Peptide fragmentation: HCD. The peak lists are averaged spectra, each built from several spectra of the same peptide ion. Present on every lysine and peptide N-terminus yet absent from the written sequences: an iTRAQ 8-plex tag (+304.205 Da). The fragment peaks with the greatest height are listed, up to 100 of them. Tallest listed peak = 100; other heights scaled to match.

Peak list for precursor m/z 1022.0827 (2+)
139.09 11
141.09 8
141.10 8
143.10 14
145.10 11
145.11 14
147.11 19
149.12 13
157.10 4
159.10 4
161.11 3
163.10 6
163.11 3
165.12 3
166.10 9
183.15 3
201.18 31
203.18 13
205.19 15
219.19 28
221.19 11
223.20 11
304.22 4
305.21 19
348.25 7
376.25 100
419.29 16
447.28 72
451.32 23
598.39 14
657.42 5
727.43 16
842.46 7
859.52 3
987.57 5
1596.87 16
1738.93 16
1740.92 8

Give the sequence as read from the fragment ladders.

The precursor m/z of 1022.0827 at charge 2+ translates to a neutral mass of 2042.151 Da.

Take water plus a proton (19.018) as the start and read the y series from the C-terminus:
y1 451.32: +432.30 = K(+304.21)
y2 598.39: +147.07 = F
y3 727.43: +129.04 = E
y4 842.46: +115.03 = D
y? 1596.87: +754.41 = a stretch of undetermined residues
From the final y ion to the full peptide (MH+): 446.29 = possibly A + A, after taking off the terminal +304.21

b series | from N-terminus | start H+ (1.007):
b1 376.25: +375.24 = A with the terminal +304.21
b2 447.28: +71.03 = A
b4 657.42: +210.14 = a gap, perhaps L/I + P
b6 859.52: +202.10 = possibly T + T
b7 987.57: +128.05 = Q

b 987.57 plus y 842.46 differs from the neutral mass plus two protons by 214.14 = a gap, perhaps L/I + T

Result: AA<210.14><202.10>Q<214.14>DEFK, incomplete where a mass is shown.

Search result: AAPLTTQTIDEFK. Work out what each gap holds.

210.14: PL, 210.137 by calculation
202.10: TT, 202.095 by calculation
214.14: TI, 214.132 by calculation
The whole peptide comes to 2042.151 Da, against 2042.151 measured.

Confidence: high
Assigned peaks: cleaved tag at 305.21, a1 at 348.25, b1 at 376.25, a2 at 419.29, b2 at 447.28, y1 at 451.32, y2 at 598.39, b4 at 657.42, y3 at 727.43, y4 at 842.46, b6 at 859.52, b7 at 987.57, y11 at 1596.87